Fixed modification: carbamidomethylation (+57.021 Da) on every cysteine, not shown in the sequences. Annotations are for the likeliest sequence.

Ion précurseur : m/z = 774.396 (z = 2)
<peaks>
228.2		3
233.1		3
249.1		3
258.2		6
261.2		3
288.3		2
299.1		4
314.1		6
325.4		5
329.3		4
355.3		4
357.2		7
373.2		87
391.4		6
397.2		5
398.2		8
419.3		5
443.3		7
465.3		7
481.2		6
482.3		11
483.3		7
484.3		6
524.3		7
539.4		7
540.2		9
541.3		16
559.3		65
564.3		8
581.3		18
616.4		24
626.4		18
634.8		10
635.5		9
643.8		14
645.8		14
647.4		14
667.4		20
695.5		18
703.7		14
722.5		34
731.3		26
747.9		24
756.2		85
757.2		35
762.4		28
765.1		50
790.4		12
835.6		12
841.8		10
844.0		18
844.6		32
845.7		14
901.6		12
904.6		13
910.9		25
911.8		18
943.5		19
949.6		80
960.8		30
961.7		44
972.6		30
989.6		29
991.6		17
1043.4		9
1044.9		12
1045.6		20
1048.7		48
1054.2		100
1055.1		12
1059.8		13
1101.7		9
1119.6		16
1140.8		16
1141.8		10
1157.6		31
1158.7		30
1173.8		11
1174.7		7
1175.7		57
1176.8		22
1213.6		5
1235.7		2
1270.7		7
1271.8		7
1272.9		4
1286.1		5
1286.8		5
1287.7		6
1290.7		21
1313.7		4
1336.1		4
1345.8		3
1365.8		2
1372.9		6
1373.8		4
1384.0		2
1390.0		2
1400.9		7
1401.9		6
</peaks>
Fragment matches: 373.2 y3 +PEK, 559.3 y4 +W, 722.5 y5 +Y, 835.6 y6 +L, 949.6 y7 +N, 1048.7 y8 +V, 1119.6 y9 +A, 1290.7 y11 +NG, 989.6 b10, 1175.7 b11 +W, 541.3 y4-H2O, 1372.9 y12-NH3, 482.3 b6-H2O, 581.3 b7-H2O, 972.6 b10-NH3, 695.5 y12(2+) or b8-H2O, 765.1 prec-H2O(2+)
Call: GTVNGAVNLYWPEK
Assignment confidence: 99%
Intensity explained: 35%
Backbone bonds with an ion: 8 of 13
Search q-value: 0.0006
Protein: Glucokinase (glk, A0A0H3K8S3)
Position in protein: 82-95
Taxon: Staphylococcus aureus
Observed mass: 1546.777 Da
Order taken from the database: G1-V3, N4-G5, P12-K14

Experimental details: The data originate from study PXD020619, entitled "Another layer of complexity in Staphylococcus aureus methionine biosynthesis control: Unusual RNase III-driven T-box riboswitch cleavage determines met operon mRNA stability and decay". Sample species: Staphylococcus aureus subsp. aureus str. Newman. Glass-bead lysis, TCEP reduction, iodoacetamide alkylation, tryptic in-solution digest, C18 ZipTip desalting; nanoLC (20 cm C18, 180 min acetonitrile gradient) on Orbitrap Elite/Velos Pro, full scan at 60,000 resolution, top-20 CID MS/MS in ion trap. The sample: strain: Newman; material: cells; medium: chemically defined medium without methionine; treatment: methionine addition after methionine deprivation; dose: 10 mM methionine. Peptides were produced with trypsin as the protease. Fragment m/z values are accurate only to about 0.5.